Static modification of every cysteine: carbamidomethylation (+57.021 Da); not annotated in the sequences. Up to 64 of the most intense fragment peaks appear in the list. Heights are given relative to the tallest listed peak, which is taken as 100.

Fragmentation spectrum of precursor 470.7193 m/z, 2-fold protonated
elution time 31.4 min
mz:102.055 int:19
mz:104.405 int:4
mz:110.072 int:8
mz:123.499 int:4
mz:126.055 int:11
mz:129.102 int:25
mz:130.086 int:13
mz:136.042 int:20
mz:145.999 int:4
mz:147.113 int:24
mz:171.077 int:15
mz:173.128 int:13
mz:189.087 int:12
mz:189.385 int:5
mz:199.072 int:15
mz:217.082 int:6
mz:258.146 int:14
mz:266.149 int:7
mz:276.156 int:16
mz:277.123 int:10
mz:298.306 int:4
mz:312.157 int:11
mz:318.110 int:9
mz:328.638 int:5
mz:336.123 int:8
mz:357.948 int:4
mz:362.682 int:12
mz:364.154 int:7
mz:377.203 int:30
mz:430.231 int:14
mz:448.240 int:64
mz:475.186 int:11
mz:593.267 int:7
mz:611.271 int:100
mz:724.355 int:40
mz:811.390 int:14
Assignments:
y1	147.113
y2	276.156
y3	377.203
y4	448.240
y5	611.271
y6	724.355
y6 2+	362.682
y7	811.390
b2	217.082
y1-H2O	129.102
y1-NH3	130.086
y2-H2O	258.146
y4-H2O	430.231
y5-H2O	593.267
b2-H2O	199.072
b3-H2O	312.157
b4-H2O	475.186
a1	102.055
a2	189.087
internal-LM[Dioxidation]	277.123
internal-M[Dioxidation]AT-H2O	318.110
internal-M[Dioxidation]AT	336.123
internal-SLM[Dioxidation]	364.154
Suggested sequence: ESLM[Dioxidation]ATEK (prob. 0.90)
PTMs: dioxidation on M4
Theoretical neutral mass: 939.4219 Da
Bond coverage: 7 of 7
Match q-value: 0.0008
Protein match: Cytochrome c oxidase subunit 13, mitochondrial (COX13, P32799)
Residues: 35-42
Measured neutral mass: 939.424 Da
Order not fixed by the main ion series: none

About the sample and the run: Sample organism: Saccharomyces cerevisiae. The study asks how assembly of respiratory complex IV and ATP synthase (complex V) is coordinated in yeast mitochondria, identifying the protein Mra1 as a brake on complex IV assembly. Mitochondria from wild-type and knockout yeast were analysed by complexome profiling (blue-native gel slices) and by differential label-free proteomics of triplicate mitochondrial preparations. The sample: material: mitochondria. Digest: trypsin. Instrument = Orbitrap Exploris 480.